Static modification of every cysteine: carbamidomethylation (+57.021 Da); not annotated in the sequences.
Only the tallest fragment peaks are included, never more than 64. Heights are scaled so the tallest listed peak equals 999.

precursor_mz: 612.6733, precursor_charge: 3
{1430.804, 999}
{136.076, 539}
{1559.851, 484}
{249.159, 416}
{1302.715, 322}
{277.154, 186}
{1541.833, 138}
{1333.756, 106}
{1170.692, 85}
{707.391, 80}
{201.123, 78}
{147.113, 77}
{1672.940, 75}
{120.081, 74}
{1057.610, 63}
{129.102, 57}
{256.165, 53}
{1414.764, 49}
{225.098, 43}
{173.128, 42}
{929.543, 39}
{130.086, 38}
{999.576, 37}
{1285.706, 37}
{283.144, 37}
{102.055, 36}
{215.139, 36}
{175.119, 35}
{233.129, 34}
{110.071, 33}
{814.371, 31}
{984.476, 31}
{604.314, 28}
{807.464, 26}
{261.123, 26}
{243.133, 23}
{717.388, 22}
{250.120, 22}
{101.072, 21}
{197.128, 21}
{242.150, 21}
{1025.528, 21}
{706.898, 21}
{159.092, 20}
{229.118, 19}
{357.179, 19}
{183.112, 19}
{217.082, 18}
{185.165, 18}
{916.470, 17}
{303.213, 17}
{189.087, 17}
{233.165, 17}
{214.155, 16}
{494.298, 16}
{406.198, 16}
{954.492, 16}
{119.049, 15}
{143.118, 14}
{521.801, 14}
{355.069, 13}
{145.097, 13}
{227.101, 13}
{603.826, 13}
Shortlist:
1) YLEPYLQEVIRERK, probability 99%
PTMs: none; Molecular formula: C84H134N22O24; Monoisotopic mass: 1834.9941 Da; Bonds covered: 9 of 13; Protein: Cytochrome b-c1 complex subunit 7 (uqcrb, Q4VBV1); Residues: 90-103; Taxon: Danio rerio
Fragment annotation: y11+ 1430.80, imm Y 136.08, y12+ 1559.85, a2+ 249.16, b2+ 277.15, y12-H2O+ 1541.83, y10+ 1333.76, y9+ 1170.69, y11-NH3++ 707.39, int. EV-CO 201.12, y1+ 147.11, y13+ 1672.94, y8+ 1057.61, y1-H2O+ 129.10, y7+ 929.54, y1-NH3+ 130.09, imm E 102.06, int. LE-CO 215.14, int. PY-CO 233.13, int. PY 261.12, int. LE 243.13, imm Q 101.07, int. LQ 242.15, y11-H2O++ 706.90, int. EV 229.12, int. QEV 357.18, y2+ 303.21, int. LQ-CO 214.16, b3+ 406.20, int. EP 227.10

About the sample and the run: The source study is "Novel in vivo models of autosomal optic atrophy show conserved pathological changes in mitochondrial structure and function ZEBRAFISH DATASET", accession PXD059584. Species of origin: Danio rerio. Recorded for this sample: material: larval heads. Protease used: trypsin. The peptides were measured on Q Exactive. Fragments with a clear isotope pattern were recalculated as singly charged ions.